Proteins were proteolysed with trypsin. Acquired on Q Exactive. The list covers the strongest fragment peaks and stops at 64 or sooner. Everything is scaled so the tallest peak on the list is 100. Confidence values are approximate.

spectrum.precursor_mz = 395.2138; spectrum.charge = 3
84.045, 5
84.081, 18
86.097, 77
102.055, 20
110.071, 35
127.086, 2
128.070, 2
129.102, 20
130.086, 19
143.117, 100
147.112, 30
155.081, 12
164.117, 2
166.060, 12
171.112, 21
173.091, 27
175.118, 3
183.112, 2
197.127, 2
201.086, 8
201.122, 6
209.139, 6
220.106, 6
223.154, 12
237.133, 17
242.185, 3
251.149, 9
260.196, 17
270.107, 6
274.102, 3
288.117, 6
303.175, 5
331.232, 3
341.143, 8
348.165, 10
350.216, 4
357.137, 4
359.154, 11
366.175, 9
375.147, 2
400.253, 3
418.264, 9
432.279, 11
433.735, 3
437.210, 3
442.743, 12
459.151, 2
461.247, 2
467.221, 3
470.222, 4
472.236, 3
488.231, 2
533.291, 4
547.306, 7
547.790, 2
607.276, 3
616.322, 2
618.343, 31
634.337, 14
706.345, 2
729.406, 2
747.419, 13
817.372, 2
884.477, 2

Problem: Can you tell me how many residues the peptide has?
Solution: 11 amino acid residues.

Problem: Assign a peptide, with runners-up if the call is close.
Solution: {"AEVHITDGTIK": "99%"}

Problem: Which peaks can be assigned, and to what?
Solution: 147.112: y1 +K, 260.196: y2 +I, 418.264: y4 +GT, 533.291: y5 +D, 634.337: y6 +T, 747.419: y7 +I, 884.477: y8 +H, 442.743: y8++, 201.086: b2 +AE, 437.210: b4 +VH, 129.102: y1-H2O, 130.086: y1-NH3, 242.185: y2-H2O, 400.253: y4-H2O, 201.122: y4-NH3++, 616.322: y6-H2O, 729.406: y7-H2O, 433.735: y8-H2O++, 547.790: y10-H2O++, 173.091: a2, 209.139: internal VH-CO, 223.154: internal HI-CO, 237.133: internal VH, 251.149: internal HI, 274.102: internal TDG, 348.165: internal EVH-H2O, 350.216: internal VHI, 366.175: internal EVH, 375.147: internal TDGT, 467.221: internal HITD, 84.045: imm E-H2O, 84.081: imm K-NH3, 86.097: imm L/I, 102.055: imm E, 110.071: imm H
Probable second peptide in the scan: GLADTALK [z=2] - 171.112: b2, 331.232: y3, 432.279: y4, 547.306: y5, 618.343: y6